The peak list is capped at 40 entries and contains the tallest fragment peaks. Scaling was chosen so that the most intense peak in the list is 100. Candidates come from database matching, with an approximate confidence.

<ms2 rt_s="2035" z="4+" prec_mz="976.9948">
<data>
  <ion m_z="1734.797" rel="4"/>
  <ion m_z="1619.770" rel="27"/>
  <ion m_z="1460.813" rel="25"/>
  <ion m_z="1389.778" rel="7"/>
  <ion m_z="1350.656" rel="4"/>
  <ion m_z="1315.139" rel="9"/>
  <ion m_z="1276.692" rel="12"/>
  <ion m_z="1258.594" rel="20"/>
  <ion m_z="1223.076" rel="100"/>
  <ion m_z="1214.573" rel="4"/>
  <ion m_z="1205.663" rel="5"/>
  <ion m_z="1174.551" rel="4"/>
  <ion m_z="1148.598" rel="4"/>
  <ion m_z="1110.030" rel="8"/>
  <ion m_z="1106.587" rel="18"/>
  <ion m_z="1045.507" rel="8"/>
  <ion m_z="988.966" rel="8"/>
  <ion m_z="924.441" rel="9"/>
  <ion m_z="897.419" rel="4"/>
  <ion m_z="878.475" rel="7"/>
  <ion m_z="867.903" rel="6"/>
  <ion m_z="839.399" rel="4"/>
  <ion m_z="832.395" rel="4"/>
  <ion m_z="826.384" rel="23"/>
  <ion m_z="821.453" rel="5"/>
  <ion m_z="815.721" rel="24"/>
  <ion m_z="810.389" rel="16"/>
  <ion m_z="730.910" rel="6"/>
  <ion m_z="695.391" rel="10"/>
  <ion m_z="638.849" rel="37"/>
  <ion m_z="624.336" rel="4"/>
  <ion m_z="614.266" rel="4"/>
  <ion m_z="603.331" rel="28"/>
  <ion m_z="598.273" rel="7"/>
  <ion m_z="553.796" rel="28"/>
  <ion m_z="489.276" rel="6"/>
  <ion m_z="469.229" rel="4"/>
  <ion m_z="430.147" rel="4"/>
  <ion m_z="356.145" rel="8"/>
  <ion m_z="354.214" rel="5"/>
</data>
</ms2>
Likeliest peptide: KGPAPELQGVEVALAPEELELDPMAMTQKYEEHVR [99%]
Chemical formula: C171H274N44O56S2
Calculated mass: 3903.9387 Da
Precursor error: +2.9 ppm
From protein: Splicing factor 3B subunit 2 (SF3B2, Q13435)
Position in protein: 815-849
Organism: Homo sapiens
Order not fixed by the main ion series: K1-A4, P5-Q8, P23-K29, Y30-R35
Peaks accounted for: 832.395: y6, 1619.770: y13, 810.389: y13^2, 1734.797: y14 +D, 867.903: y14^2, 924.441: y15^2 +L, 988.966: y16^2 +E, 1045.507: y17^2 +L, 1110.030: y18^2 +E, 1174.551: y19^2 +E, 1223.076: y20^2 +P, 815.721: y20^3, 1258.594: y21^2 +A, 839.399: y21^3, 1315.139: y22^2 +L, 1350.656: y23^2 +A, 354.214: b4, 821.453: b8, 878.475: b9 +G, 489.276: b10^2 +V, 1106.587: b11 +E, 553.796: b11^2, 1205.663: b12 +V, 603.331: b12^2, 1276.692: b13 +A, 638.849: b13^2, 1389.778: b14 +L, 695.391: b14^2, 1460.813: b15 +A, 730.910: b15^2, 1214.573: y20-17^2, 356.145: int(PEE), 469.229: int(PEEL), 598.273: int(PEELE), 624.336: int(PELQGV)

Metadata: Sample organism: Homo sapiens. The sample: strain: HEK293T; material: cells; treatment: MAGED2 wild type bait; genotype: MAGED2 wild type. Peptides were produced with trypsin as the protease. Note that fragmentation was by HCD.